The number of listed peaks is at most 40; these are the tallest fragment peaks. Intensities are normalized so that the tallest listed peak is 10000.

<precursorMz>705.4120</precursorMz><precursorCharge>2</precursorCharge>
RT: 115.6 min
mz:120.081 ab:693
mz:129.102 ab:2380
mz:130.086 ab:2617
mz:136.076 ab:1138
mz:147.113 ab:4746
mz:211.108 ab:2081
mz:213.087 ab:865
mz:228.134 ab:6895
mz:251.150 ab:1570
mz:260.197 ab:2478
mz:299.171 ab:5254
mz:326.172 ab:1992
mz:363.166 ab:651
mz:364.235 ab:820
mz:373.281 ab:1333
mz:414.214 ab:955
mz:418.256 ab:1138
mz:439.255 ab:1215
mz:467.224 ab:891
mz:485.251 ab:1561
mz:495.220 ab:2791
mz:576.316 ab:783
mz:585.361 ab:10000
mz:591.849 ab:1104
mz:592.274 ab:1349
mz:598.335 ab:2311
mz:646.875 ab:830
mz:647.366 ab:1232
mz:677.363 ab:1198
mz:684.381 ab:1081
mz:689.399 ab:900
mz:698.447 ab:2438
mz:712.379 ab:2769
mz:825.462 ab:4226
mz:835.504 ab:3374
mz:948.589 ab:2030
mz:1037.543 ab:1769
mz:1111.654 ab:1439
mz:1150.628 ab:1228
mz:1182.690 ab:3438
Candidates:
1. VQAYLHIPDIIK: high
Mods: none | Chemical formula: C67H108N16O17 | Error: +1.1 ppm | Bond coverage: 9 of 11 | Protein match: Pyruvate carboxylase, mitochondrial (PC, P11498) | Protein's organism: Homo sapiens | Precursor neutral mass: 1408.809 Da | Residues the ladder does not order: V1-Q2, P8-D9
Annotation: 585.361 -> y5, 228.134 -> b2, 299.171 -> b3, 147.113 -> y1, 825.462 -> b7, 1182.690 -> y10, 835.504 -> y7, 712.379 -> b6, 130.086 -> y1-NH3, 260.197 -> y2, 698.447 -> y6, 129.102 -> y1-H2O, 211.108 -> b2-NH3, 948.589 -> y8, 326.172 -> internal IPD, 1037.543 -> b9, 251.150 -> internal LH, 485.251 -> internal AYLH, 1111.654 -> y9, 373.281 -> y3, 647.366 -> y11-NH3++, 1150.628 -> b10, 439.255 -> internal IPDI, 136.076 -> immonium Y, 418.256 -> y7++, 591.849 -> y10++, 684.381 -> a6, 414.214 -> internal YLH, 213.087 -> internal PD, 646.875 -> y11-H2O++, 364.235 -> internal LHI, 363.166 -> internal QAY

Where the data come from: The sample comes from Homo sapiens. Peptides were produced with trypsin as the protease. These are HCD spectra acquired on Orbitrap Exploris 480.